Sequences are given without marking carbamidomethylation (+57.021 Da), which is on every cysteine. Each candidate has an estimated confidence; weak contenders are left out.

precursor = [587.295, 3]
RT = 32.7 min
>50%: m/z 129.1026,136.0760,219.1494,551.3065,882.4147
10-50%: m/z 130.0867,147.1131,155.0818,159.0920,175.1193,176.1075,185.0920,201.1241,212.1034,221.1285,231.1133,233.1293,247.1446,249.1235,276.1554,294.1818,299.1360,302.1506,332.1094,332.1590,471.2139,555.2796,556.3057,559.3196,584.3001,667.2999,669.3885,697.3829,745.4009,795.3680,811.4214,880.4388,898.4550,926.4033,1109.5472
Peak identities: 136.0760 [Imm-Y], 175.1193 [y1], 221.1285 [a2], 231.1133 [b2-H2O], 249.1235 [b2], 276.1554 [y5(2+)], 299.1360 [internal PNS], 302.1506 [internal PGF], 332.1590 [b3-H2O], 551.3065 [y5], 555.2796 [y10(2+)], 811.4214 [y7], 880.4388 [y8-H2O], 898.4550 [y8], 1109.5472 [y10]
ID: FTTPGFPNSPYPAHAR (90%)
Mods: none | Chemical formula: C82H114N22O22 | Calculated mass: 1758.8478 Da | Precursor neutral mass: 1758.863 Da

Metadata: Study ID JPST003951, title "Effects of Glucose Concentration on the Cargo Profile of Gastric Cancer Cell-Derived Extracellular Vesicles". This one is from Mus musculus. Sample conditions: strain: GAN-KP gastric cancer cells; material: extracellular vesicles from conditioned medium. Enzymatic digestion was performed using trypsin. Recorded on Q Exactive.